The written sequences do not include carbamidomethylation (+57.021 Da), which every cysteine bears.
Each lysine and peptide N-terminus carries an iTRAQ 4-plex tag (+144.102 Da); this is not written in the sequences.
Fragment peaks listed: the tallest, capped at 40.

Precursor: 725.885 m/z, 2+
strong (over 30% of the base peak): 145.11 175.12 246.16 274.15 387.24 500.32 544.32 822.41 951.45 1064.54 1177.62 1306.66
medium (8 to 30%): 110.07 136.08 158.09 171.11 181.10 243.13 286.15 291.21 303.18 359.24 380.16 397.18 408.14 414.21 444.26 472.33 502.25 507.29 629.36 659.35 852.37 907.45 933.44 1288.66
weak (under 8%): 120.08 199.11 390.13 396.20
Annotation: y4 (544.32) | b1 (274.15) | b2 (387.24) | y1 (175.12) | y9 (1177.62) | y7 (951.45) | y8 (1064.54) | y6 (822.41) | a1 (246.16) | intact tag (145.11) | b3 (500.32) | b6 (907.45) | b4 (629.36) | y5 (659.35) | y2-NH3 (286.15) | y1-NH3 (158.09) | imm. Y (136.08) | a3 (472.33) | LE internal (243.13) | EYD internal (408.14) | y7-H2O (933.44) | a2 (359.24) | y2 (303.18) | y3-NH3 (414.21) | EYD-H2O internal (390.13)
First choice: ELLEYDLQQR (99%)
Theoretical neutral mass: 1449.7585 Da
Intensity explained: 79%
Backbone bonds with an ion: 8 of 9
Precursor neutral mass: 1449.755 Da
Residues the ladder does not order: L7-Q8

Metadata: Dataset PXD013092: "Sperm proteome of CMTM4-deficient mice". The sample was taken from Mus musculus. Protein cleavage by trypsin. Spectrometer: Q Exactive.